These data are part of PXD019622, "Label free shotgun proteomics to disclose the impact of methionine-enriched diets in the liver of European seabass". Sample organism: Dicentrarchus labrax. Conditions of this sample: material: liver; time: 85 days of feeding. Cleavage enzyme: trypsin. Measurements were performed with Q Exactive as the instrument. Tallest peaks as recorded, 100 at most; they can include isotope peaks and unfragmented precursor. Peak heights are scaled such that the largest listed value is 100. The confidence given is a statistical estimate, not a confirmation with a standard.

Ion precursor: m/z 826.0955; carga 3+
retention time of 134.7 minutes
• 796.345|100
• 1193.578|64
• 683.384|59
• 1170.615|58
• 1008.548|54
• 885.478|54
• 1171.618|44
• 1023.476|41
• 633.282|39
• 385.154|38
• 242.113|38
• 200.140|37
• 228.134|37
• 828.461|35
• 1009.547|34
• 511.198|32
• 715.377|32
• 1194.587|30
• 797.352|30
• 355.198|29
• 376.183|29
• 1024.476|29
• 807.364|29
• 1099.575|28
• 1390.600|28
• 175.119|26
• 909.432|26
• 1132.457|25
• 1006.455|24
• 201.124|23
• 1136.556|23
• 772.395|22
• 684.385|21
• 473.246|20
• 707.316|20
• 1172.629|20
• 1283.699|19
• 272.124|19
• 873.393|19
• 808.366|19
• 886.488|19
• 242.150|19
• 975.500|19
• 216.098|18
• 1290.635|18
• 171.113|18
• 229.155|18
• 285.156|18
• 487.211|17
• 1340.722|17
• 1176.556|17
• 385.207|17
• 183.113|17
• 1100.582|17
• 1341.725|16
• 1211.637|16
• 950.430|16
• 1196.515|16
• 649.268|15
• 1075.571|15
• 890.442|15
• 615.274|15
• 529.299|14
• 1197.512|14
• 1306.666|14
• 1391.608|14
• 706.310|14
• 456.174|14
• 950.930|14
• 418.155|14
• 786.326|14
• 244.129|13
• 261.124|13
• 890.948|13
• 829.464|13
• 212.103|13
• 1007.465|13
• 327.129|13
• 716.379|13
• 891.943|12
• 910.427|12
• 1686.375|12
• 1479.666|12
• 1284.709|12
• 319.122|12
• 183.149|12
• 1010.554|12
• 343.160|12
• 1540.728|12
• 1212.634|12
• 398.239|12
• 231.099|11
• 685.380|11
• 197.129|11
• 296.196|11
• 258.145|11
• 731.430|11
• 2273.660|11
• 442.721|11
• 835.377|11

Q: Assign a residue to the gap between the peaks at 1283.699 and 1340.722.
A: With a residue mass of 57.021, glycine (G) matches the gap of 57.023.

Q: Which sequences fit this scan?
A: KGTELWLGVDALGLNIYEQNDK [very high]

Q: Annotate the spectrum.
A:
* 242.150 = internal ALG
* 244.129 = y(2)-H2O
* 272.124 = internal GVD
* 285.156 = internal GLN
* 343.160 = internal GVDA
* 376.183 = y(3)
* 385.207 = internal LGVD
* 398.239 = internal LGLN
* 487.211 = y(4)-NH3
* 529.299 = b(5)
* 615.274 = y(5)-H2O
* 633.282 = y(5)
* 715.377 = b(6)
* 716.379 = b(6) 13C
* 796.345 = y(6)
* 797.352 = y(6) 13C
* 828.461 = b(7)
* 829.464 = b(7) 13C
* 885.478 = b(8)
* 886.488 = b(8) 13C
* 909.432 = y(7)
* 910.427 = y(7) 13C
* 1006.455 = y(8)-NH3
* 1007.465 = y(8)-NH3 13C
* 1023.476 = y(8)
* 1024.476 = y(8) 13C
* 1099.575 = b(10)
* 1100.582 = b(10) 13C
* 1136.556 = y(9)
* 1170.615 = b(11)
* 1171.618 = b(11) 13C
* 1172.629 = b(11) 13C2
* 1176.556 = y(10)-NH3
* 1193.578 = y(10)
* 1194.587 = y(10) 13C
* 1283.699 = b(12)
* 1284.709 = b(12) 13C
* 1306.666 = y(11)
* 1340.722 = b(13)
* 1341.725 = b(13) 13C

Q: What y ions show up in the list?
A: y3, y5, y6, y7, y8, y9, y10 and y11.

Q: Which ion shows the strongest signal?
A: The peak at m/z 796.345 belongs to y(6), i.e. the last 6 residues (YEQNDK), charge 1+.

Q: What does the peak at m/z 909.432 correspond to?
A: You are looking at y(7) at m/z 909.432, which corresponds to the last 7 residues (IYEQNDK), charge 1+.